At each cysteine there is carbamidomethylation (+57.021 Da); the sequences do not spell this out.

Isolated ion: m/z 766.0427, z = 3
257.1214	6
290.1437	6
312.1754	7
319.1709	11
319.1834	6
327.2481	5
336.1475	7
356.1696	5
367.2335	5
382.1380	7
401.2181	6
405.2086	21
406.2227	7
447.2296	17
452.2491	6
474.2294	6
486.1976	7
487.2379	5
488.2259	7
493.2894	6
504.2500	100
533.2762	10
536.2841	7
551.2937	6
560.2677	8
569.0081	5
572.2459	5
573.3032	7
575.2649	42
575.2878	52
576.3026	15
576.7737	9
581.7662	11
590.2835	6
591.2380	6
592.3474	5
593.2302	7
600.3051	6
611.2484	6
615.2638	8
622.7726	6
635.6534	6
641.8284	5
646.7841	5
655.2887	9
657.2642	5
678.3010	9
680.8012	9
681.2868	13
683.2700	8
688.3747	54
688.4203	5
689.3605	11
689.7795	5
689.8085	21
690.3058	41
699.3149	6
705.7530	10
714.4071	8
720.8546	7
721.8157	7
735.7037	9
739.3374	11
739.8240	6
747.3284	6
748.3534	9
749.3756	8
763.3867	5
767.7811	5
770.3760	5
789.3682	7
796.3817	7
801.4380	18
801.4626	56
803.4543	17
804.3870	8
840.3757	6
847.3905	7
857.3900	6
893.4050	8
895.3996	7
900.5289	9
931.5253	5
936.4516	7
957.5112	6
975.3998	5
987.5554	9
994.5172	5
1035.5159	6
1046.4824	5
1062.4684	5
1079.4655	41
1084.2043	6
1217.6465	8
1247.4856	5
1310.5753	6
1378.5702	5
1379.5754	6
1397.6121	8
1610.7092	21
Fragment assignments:
* 257.1214 = AGQ internal
* 319.1709 = y3
* 405.2086 = b4
* 447.2296 = y4
* 474.2294 = b5-H2O
* 504.2500 = y5
* 575.2878 = y6
* 678.3010 = b7
* 688.3747 = y7
* 801.4626 = y8
* 893.4050 = b9
* 900.5289 = y9
* 987.5554 = y10
* 1062.4684 = b10-NH3
* 1079.4655 = b10
* 1217.6465 = y12
* 1378.5702 = b13-H2O
* 1379.5754 = b13-NH3
Proposed sequence: IGYASADQSWTESVLLAGQSGR [very high, 99%]
Chemical formula: C99H154N28O35
Monoisotopic mass: 2295.1131 Da
Share of listed intensity explained: 38%
Protein's organism: Caulobacter vibrioides
Neutral mass: 2295.106 Da
Order taken from the database: I1-A4, S5-D7, Q8-S9, T11-E12, S20-R22

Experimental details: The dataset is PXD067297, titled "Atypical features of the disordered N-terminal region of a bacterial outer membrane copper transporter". organism=Caulobacter vibrioides NA1000. Experimental condition: strain: NA1000; medium: PYE. The protein sample was treated with trypsin for digestion. Mass spectrometer: timsTOF Pro.